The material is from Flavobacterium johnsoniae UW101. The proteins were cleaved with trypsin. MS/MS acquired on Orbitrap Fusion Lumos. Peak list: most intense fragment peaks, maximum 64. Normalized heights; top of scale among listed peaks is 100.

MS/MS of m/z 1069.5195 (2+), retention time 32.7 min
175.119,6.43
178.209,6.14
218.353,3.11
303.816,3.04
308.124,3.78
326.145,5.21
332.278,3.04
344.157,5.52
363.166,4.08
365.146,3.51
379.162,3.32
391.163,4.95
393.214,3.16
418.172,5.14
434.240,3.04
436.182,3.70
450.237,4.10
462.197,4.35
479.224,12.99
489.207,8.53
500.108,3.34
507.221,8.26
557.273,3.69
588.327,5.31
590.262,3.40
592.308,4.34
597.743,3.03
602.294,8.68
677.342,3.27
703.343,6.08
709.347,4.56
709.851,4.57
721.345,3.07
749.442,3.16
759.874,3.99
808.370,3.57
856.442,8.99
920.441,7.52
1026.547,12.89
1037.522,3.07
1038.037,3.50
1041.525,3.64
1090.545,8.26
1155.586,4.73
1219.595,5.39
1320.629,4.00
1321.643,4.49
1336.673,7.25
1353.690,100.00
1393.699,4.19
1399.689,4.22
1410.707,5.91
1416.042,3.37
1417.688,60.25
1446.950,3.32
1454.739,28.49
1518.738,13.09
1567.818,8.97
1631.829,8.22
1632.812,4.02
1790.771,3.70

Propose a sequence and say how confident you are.
AAGSGYLTPTEGINAM[Oxidation]HYLR
Match confidence: almost certain
Other contenders: none in contention

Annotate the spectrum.
175.119 y1+
308.124 int. SGY
326.145 b5-H2O+
344.157 b5+
365.146 int. GSGY
434.240 y3-NH3+
479.224 a6+
489.207 b6-H2O+
507.221 b6+
588.327 y4+
602.294 b7-H2O+
703.343 b8-H2O+
709.347 y12++
709.851 y12++ iso1
721.345 b8+
759.874 y13++
856.442 y7-CH4SO+
920.441 y7+
1026.547 y9-CH4SO+
1037.522 parent-CH4SO++
1090.545 y9+
1155.586 y10-CH4SO+
1219.595 y10+
1320.629 y11+
1321.643 y11+ iso1
1353.690 y12-CH4SO+
1399.689 y12-H2O+
1417.688 y12+
1454.739 y13-CH4SO+
1518.738 y13+
1567.818 y14-CH4SO+
1631.829 y14+

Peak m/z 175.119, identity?
Peak at m/z 175.119, assigned y1+: the last residue (R), charge 1+.